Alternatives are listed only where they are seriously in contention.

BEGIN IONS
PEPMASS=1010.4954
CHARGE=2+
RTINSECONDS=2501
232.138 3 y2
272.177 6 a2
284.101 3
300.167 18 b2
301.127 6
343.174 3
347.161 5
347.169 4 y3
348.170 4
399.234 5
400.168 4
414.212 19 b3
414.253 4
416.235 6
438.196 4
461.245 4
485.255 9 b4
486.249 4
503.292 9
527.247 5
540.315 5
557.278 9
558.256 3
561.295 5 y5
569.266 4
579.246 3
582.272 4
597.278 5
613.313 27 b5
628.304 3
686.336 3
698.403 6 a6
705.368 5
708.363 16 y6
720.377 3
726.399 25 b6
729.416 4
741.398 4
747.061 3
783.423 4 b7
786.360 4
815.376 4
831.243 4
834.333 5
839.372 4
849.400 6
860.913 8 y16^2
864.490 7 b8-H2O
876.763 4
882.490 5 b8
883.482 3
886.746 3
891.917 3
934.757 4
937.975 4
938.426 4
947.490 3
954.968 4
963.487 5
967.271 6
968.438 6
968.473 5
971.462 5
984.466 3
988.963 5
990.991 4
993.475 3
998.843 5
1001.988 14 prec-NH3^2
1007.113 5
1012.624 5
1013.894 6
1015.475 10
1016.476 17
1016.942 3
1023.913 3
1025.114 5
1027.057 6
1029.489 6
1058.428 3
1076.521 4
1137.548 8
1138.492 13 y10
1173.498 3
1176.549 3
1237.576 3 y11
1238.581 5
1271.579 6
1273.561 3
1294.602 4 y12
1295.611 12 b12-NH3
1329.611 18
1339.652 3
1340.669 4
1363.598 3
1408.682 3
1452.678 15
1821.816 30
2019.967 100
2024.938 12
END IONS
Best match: IWNAQLGVEDDAFTLN[Deamidated]GR
Reliability: fairly high
Chemical formula: C89H134N24O30 | Monoisotopic mass: 2018.9698 Da | Error: +3.2 ppm | Explained intensity: 29% | Cleavages seen: 11 of 17 | Organism: Caulobacter vibrioides | Residues whose order the peaks leave open: I1-W2, E9-A12, T14-L15, G17-R18

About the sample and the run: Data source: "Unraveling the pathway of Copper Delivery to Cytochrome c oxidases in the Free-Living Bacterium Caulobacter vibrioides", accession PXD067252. The sample was taken from Caulobacter vibrioides NA1000. Experimental condition: strain: NA1000; material: whole cells. The proteins had been digested by trypsin. The data come from timsTOF Pro.